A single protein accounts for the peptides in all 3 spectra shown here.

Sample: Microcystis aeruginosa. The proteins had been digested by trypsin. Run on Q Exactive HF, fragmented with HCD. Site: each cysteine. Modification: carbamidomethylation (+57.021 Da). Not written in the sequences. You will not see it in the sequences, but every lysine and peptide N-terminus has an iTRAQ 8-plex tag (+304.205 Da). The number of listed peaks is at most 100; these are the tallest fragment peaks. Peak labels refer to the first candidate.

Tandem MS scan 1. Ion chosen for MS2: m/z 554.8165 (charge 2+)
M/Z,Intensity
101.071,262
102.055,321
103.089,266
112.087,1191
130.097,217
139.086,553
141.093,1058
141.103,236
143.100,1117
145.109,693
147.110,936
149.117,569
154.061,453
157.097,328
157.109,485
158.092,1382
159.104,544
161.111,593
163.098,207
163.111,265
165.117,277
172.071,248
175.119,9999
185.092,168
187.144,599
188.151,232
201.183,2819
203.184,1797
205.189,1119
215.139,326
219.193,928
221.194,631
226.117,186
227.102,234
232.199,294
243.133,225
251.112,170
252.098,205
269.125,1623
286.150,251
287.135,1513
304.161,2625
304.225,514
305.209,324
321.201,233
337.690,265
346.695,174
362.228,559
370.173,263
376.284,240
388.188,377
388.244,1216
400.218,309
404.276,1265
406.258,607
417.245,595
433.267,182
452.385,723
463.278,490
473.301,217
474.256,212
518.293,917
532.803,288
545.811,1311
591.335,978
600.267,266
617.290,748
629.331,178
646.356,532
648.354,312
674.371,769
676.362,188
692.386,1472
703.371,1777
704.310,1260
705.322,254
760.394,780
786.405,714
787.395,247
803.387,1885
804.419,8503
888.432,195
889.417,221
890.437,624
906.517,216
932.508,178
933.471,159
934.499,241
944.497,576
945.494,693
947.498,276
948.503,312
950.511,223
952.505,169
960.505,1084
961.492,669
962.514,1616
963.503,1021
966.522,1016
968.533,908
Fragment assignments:
175.119 → y1 +R
304.161 → y2 +E
417.245 → y3 +I
518.293 → y4 +T
646.356 → y5 +Q
703.371 → y6 +G
406.258 → b1 +T
463.278 → b2 +G
591.335 → b3 +Q
692.386 → b4 +T
934.499 → b6 +IE
157.109 → y1-18
158.092 → y1-17
286.150 → y2-18
287.135 → y2-17
400.218 → y3-17
629.331 → y5-17
674.371 → b4-18
906.517 → a6
545.811 → precursor-18(2+)
101.071 → immonium Q
102.055 → immonium E
112.087 → immonium R-17
Candidate: TGQTIER (99%)

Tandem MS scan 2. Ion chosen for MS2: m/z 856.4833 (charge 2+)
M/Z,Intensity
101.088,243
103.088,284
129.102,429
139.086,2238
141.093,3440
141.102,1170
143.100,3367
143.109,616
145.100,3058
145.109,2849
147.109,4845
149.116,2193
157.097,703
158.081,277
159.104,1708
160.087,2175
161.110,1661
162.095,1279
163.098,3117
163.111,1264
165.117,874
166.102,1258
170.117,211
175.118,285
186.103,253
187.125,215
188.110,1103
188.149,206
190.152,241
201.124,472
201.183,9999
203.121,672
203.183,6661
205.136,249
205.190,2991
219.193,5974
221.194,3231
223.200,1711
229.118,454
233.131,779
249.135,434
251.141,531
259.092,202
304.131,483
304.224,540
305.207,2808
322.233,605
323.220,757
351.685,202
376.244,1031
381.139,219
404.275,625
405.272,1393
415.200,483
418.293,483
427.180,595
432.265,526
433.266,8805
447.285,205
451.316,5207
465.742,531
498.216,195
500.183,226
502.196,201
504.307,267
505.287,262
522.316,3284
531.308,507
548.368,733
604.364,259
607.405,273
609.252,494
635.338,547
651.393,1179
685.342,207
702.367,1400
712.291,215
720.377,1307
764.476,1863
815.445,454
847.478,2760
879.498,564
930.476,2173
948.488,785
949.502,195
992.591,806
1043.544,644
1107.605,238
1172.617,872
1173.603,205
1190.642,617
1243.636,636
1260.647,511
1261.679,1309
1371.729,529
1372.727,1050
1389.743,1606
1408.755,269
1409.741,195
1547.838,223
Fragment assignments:
451.316 → y1 +K
651.393 → y3 +EA
764.476 → y4 +I
879.498 → y5 +D
992.591 → y6 +I
1107.605 → y7 +D
433.266 → b1 +Q
504.307 → b2 +A
720.377 → b4 +TD
948.488 → b6 +ID
1261.679 → b9 +IEA
1190.642 → y8-18
702.367 → b4-18
815.445 → b5-18
930.476 → b6-18
1043.544 → b7-18
1172.617 → b8-18
1173.603 → b8-17
1243.636 → b9-18
405.272 → a1
847.478 → precursor-18(2+)
Candidate: QATDIDIEAK (99%)

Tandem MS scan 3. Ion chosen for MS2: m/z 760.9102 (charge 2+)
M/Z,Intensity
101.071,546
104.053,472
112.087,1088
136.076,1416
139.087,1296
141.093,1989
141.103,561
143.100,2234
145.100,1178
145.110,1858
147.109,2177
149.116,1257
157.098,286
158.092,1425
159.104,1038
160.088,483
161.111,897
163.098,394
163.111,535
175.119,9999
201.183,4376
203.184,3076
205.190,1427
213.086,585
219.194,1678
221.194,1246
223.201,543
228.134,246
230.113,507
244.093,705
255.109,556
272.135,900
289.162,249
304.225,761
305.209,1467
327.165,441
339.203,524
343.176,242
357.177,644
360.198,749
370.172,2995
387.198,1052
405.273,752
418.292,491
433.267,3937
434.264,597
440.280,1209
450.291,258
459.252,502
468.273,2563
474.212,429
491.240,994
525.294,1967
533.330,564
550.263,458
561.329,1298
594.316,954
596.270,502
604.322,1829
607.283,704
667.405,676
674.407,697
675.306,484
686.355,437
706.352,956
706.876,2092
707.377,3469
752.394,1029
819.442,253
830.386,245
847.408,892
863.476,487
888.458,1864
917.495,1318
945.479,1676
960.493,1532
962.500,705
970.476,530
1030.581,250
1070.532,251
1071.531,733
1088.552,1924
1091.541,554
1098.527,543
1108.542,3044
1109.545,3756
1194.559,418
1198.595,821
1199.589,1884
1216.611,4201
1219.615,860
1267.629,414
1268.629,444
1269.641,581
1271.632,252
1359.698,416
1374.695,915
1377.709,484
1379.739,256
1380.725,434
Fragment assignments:
175.119 → y1 +R
289.162 → y2 +N
360.198 → y3 +A
491.240 → y4 +M
604.322 → y5 +I
847.408 → y7 +NE
960.493 → y8 +L
1088.552 → y9 +Q
433.267 → b1 +Q
561.329 → b2 +Q
674.407 → b3 +L
917.495 → b5 +NE
1030.581 → b6 +I
158.092 → y1-17
272.135 → y2-17
343.176 → y3-17
474.212 → y4-17
830.386 → y7-17
1070.532 → y9-18
1071.531 → y9-17
405.273 → a1
533.330 → a2
752.394 → precursor-17(2+)
357.177 → int LNE
101.071 → immonium Q
104.053 → immonium M
112.087 → immonium R-17
Candidate: QQLNEIMANR (99%)

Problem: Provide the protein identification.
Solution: ATP-dependent Clp protease proteolytic subunit (clpP, B0JHX8).

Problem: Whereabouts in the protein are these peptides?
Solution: QATDIDIEAK (136-145), QQLNEIMANR (152-161), TGQTIER (162-168).

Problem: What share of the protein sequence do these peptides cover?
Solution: 14% of the protein: 27 of 199 residues.